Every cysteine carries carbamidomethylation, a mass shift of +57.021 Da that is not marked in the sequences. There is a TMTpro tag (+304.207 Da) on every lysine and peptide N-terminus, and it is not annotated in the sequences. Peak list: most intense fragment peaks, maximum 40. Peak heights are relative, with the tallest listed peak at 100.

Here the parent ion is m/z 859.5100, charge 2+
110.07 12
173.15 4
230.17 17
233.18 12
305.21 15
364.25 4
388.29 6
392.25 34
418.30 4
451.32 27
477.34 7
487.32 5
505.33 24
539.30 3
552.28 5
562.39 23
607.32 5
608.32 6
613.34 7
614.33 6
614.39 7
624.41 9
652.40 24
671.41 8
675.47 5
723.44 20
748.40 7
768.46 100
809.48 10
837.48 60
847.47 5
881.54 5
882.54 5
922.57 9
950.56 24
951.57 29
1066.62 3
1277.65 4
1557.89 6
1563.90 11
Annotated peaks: [(768.46, "y4"), (837.48, "b5"), (392.25, "b1"), (451.32, "y1"), (505.33, "b2"), (652.40, "b3"), (950.56, "b6"), (723.44, "b4"), (305.21, "intact tag"), (809.48, "a5"), (922.57, "a6"), (624.41, "a3"), (671.41, "y3"), (477.34, "a2"), (882.54, "y5 isotope"), (881.54, "y5"), (487.32, "b2-H2O"), (364.25, "a1"), (1066.62, "y7")]
Peptide call: SLFANIPGYK - 0.99
Chemical formula: C69[13C]14H130N14[15N]4O20
Mass error: -0.3 ppm
From protein: Ubiquitin-like modifier-activating enzyme ATG7 (ATG7, O95352)
Protein positions: 538-547
Observed mass: 1717.005 Da
Peptide ends: one end was not made by the enzyme
Order not shown by the fragments: G8-Y9

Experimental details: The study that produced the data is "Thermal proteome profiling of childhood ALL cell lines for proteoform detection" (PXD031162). Sample: Homo sapiens. Sample details: material: cells; health: childhood B cell precursor acute lymphoblastic leukemia; extract: soluble protein after heat treatment; fraction: 56. The proteins had been digested by trypsin. Acquisition details: instrument Q Exactive HF, fragmentation HCD.